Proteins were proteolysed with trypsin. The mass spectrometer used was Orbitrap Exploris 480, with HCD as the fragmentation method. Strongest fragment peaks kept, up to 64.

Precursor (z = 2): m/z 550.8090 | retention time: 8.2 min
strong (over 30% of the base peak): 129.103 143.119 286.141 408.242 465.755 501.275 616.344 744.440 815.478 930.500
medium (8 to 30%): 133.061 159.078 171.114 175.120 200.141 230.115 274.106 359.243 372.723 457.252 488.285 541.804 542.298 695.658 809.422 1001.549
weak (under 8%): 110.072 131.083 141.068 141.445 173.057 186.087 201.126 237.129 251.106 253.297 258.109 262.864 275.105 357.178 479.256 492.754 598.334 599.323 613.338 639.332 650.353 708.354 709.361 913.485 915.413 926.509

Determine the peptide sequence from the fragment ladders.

The precursor m/z of 550.8090 at charge 2+ translates to a neutral mass of 1099.603 Da.

y ions in order from the C-terminus, measured from water plus a proton (19.018):
y1 175.120: +156.102 = R
y3 359.243: +184.123 = a gap that could be A + L/I
y4 488.285: +129.042 = E
y5 616.344: +128.059 = Q
y6 744.440: +128.096 = K
y7 815.478: +71.038 = A
y8 930.500: +115.022 = D
y9 1001.549: +71.049 = A
Final y -> MH+: 99.06 = V

b series, reading in from the N-terminus, initial value a proton (1.007):
b2 171.114: +170.107 = a gap that could be A + V, or G + L/I
b3 286.141: +115.027 = D
b4 357.178: +71.037 = A
b6 613.338: +256.160 = a gap that could be K + Q

Sequence with mass gaps: VADAKQE<184.123>R.

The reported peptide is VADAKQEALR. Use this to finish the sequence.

Gap 184.123 -> AL (184.121)
The peptide's calculated mass is 1099.599 Da.

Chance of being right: 0.99
Peak assignments: 175.120 y1 +R, 359.243 y3 +AL, 488.285 y4 +E, 616.344 y5 +Q, 744.440 y6 +K, 372.723 y6(2+), 815.478 y7 +A, 408.242 y7(2+), 930.500 y8 +D, 465.755 y8(2+), 1001.549 y9 +A, 501.275 y9(2+), 171.114 b2 +VA, 286.141 b3 +D, 357.178 b4 +A, 613.338 b6 +KQ, 598.334 y5-H2O, 599.323 y5-NH3, 913.485 y8-NH3, 143.119 a2, 541.804 p-H2O(2+), 542.298 p-NH3(2+), 200.141 AK internal, 230.115 QE-CO internal, 258.109 QE internal